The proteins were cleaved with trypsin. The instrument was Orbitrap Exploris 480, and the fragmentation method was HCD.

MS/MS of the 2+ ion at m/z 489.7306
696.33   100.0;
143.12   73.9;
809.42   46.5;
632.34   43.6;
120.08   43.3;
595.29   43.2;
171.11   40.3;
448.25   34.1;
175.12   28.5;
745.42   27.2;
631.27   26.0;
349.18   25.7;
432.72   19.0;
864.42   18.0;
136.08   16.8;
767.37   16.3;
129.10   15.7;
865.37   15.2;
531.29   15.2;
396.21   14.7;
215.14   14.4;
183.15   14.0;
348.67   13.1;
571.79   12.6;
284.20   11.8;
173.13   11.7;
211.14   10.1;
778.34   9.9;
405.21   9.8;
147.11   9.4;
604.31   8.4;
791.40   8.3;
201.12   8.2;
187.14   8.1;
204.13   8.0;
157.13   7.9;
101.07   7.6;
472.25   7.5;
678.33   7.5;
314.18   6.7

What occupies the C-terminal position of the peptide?
Arginine, symbol R.

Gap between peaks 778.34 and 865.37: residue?
Observed 87.03, residue mass 87.03, matched to serine (S).

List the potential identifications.
#1 ISFPDEDR: 99%

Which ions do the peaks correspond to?
120.08 immonium F; 173.13 a2; 175.12 y1; 201.12 b2; 631.27 y5; 778.34 y6; 865.37 y7
Probable second peptide in the scan: GLLTM[Oxidation]VSSR, 2+, precursor 490.27. Ions: 171.11 b2; 284.20 b3; 349.18 y3; 448.25 y4; 595.29 y5; 696.33 y6; 809.42 y7